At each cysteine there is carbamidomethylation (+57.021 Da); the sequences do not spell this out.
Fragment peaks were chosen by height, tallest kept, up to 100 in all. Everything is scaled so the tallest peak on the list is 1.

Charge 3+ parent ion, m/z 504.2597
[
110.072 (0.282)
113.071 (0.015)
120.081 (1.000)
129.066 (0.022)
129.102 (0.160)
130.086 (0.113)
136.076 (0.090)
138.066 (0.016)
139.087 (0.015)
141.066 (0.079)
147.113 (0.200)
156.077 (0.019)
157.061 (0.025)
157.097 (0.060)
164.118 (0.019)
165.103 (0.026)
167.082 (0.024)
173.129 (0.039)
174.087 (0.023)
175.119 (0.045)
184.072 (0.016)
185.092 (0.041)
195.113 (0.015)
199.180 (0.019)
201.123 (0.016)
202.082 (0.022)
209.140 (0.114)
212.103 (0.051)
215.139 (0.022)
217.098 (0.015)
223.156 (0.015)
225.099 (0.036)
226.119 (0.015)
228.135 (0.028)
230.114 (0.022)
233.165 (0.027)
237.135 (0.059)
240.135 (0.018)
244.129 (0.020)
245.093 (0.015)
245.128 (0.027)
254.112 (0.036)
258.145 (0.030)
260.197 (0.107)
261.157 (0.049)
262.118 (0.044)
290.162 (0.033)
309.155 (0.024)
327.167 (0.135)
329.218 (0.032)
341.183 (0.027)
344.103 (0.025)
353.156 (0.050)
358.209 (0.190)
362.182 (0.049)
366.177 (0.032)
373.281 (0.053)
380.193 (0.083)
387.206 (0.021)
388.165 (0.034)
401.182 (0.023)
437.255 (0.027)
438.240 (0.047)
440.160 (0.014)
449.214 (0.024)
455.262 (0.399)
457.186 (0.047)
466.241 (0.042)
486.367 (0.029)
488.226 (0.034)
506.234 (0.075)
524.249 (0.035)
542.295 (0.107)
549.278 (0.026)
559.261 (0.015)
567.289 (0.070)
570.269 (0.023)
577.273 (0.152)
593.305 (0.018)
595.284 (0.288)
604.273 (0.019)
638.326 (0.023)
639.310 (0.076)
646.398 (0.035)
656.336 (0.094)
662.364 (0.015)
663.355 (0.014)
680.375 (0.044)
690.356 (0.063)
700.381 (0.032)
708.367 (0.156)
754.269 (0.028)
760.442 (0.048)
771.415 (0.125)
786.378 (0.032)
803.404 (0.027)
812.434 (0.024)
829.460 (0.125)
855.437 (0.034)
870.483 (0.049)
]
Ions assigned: {"147.11": "y1", "261.16": "y2", "358.21": "y3", "455.26": "y4", "228.14": "y4++", "542.30": "y5", "656.34": "y6", "803.40": "y7", "380.19": "b3", "524.25": "b5", "595.28": "b6", "708.37": "b7", "855.44": "b8", "129.10": "y1-H2O", "130.09": "y1-NH3", "244.13": "y2-NH3", "341.18": "y3-NH3", "438.24": "y4-NH3", "638.33": "y6-H2O", "639.31": "y6-NH3", "786.38": "y7-NH3", "362.18": "b3-H2O", "449.21": "b4-H2O", "506.23": "b5-H2O", "577.27": "b6-H2O", "690.36": "b7-H2O", "215.14": "a2", "567.29": "a6", "680.38": "a7", "129.07": "int(GA)", "157.10": "int(SP-CO)", "167.08": "int(SP-H2O)", "174.09": "int(NS-CO)", "184.07": "int(NS-H2O)", "185.09": "int(SP)", "195.11": "int(PP)", "202.08": "int(NS)", "212.10": "int(PN)", "225.10": "int(HS)", "262.12": "int(FN)", "309.16": "int(PPN)", "353.16": "int(HSGA)", "110.07": "imm. H", "120.08": "imm. F"}
First choice: ELHSGALFNSPPNK
Chance of being right: 99%
Other candidates: nothing close
Modified residues: none; Elemental formula: C67H103N19O21; Monoisotopic mass: 1509.7576 Da; Matched intensity: 68%; Bond coverage: 10 of 13; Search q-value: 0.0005; Order not fixed by the main ion series: E1-H3, S4-G5

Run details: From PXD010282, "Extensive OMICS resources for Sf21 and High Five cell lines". Species listed for the study: Spodoptera frugiperda and Trichoplusia ni. Sample conditions: strain: Sf21; material: cells; extract: tryptic peptides, high pH reversed-phase prefractionated; method: MaxQuant Andromeda peak list, HCD FTMS. Protease for the digest: trypsin. Multiply charged fragments may be listed at their singly charged m/z, since the data were charge-deconvoluted.